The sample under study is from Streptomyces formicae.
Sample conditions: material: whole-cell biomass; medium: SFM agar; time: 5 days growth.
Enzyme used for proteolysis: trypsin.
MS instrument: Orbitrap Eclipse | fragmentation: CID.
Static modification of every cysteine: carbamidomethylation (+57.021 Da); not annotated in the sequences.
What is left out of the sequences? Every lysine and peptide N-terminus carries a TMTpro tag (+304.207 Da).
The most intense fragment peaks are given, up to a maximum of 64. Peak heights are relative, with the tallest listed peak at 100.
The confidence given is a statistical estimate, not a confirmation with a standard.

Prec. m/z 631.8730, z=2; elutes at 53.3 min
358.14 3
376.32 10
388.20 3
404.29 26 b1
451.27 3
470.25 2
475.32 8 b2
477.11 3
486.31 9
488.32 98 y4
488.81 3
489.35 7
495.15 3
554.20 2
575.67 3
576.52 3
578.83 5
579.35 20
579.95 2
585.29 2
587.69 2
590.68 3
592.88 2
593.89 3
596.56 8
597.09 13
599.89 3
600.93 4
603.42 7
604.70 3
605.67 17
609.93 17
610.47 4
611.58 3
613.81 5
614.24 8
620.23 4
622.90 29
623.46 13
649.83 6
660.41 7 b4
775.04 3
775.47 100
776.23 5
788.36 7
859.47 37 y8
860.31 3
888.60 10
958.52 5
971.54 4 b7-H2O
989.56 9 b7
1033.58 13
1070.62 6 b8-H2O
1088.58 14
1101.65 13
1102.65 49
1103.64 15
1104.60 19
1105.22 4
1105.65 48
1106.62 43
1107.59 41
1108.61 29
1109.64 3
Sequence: VAQGDLTVR (99%)
Error: -0.0 ppm
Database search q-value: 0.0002
Precursor neutral mass: 1261.731 Da
Order taken from the database: Q3-G4, L6-T7, V8-R9